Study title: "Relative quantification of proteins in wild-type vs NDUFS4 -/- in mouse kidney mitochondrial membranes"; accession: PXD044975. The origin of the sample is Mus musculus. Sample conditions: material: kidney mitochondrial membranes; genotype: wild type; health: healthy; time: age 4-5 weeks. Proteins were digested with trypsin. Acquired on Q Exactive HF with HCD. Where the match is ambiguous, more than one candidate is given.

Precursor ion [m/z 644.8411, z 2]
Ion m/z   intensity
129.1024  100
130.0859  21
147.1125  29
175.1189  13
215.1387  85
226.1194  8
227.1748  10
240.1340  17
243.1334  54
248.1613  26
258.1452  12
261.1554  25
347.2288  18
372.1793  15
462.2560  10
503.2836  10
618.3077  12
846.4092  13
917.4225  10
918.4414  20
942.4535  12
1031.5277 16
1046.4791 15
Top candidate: KELQDNVDVTK (99%)
Modified residues: none
Formula: C54H93N15O21
Calculated mass: 1287.6670 Da
Error: +0.5 ppm
Intensity explained: 51%
From protein: Solute carrier organic anion transporter family member 1A1 (Slco1a1, Q9QXZ6)
Organism: Mus musculus
Measured neutral mass: 1287.668 Da
Fragment matches: 129.1024: y1-H2O; 147.1125: y1; 248.1613: y2; 130.0859: y1-NH3; 918.4414: y8; 347.2288: y3; 240.1340: b2-H2O; 1031.5277: y9; 942.4535: b8; 258.1452: b2; 462.2560: y4